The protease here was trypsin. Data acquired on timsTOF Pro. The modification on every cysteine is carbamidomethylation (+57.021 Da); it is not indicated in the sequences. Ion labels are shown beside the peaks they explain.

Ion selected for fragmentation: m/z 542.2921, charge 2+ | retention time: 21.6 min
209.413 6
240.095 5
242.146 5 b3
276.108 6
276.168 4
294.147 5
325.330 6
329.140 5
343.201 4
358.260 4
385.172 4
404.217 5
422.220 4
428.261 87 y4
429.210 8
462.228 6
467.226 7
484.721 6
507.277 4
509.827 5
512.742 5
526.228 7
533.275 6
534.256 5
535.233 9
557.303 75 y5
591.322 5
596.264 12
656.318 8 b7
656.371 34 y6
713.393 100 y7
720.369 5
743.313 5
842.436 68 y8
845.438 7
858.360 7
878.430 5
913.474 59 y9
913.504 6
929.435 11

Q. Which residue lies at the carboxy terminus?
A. Arginine, i.e. R.

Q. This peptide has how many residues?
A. Residues: 11.

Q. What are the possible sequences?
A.
#1 AVAEGVEPVGR (confidence 99%)

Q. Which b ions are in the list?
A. b3 and b7.

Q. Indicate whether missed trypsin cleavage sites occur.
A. None were missed.

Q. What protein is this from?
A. Glyoxalase family protein (CCNA_02226, A0A0H3CA53), residues 83 to 93.

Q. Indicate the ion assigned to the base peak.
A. The annotation at m/z 713.393 is y7, which stands for the last 7 residues (GVEPVGR), charge 1+.